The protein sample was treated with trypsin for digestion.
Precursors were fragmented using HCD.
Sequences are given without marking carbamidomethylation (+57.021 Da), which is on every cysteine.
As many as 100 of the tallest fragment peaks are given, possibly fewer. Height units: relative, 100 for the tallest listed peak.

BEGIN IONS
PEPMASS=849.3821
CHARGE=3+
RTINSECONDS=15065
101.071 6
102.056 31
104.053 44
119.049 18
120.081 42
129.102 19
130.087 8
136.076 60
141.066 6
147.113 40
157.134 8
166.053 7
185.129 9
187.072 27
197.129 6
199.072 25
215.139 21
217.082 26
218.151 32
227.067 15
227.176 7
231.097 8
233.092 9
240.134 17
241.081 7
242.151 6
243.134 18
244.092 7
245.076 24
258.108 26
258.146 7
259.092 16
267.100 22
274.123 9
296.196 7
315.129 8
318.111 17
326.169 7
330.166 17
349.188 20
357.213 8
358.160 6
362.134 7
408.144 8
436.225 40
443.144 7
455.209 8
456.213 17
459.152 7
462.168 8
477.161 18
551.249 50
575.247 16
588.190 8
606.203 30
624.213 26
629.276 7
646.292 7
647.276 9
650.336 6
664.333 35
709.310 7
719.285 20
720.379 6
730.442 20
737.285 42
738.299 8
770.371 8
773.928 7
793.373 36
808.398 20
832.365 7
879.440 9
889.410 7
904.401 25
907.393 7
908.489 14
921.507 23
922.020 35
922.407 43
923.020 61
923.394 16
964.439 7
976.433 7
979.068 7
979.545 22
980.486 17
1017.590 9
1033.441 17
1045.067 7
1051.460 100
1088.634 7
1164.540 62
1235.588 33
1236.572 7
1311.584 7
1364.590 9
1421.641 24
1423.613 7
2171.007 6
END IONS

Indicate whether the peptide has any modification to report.
No reportable modification.

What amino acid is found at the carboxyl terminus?
Lysine, symbol K.

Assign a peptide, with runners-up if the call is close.
EDYSEIIGSMGEALEEELDSMAK - confident, 99%

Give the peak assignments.
102.056: a1
104.053: immonium M
129.102: y1-H2O
130.087: y1-NH3
136.076: immonium Y
147.113: y1
157.134: internal-AL-CO
185.129: internal-AL
187.072: internal-GE
215.139: internal-EI-CO
217.082: a2
218.151: y2
227.067: b2-H2O
227.176: internal-II
231.097: internal-EE-CO
240.134: internal-IGS-H2O
241.081: internal-EE-H2O
243.134: internal-EI
245.076: b2
258.108: internal-GEA
258.146: internal-IGS
259.092: internal-EE
318.111: internal-MGE
330.166: internal-SEI
349.188: y3
358.160: internal-ELD
408.144: b3
436.225: y4
477.161: b4-H2O
551.249: y5
606.203: b5-H2O
624.213: b5
664.333: y6
719.285: b6-H2O
737.285: b6
793.373: y7
832.365: b7-H2O
889.410: b8-H2O
904.401: y8-H2O
907.393: b8
922.407: y8
976.433: b9-H2O
1033.441: y9-H2O
1051.460: y9
1164.540: y10
1235.588: y11
1364.590: b13-H2O
1421.641: y13

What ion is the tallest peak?
Assignment for m/z 1051.460: y9, i.e. the last 9 residues (EEELDSMAK), charge 1+.

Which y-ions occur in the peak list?
y1, y2, y3, y4, y5, y6, y7, y8, y9, y10, y11 and y13.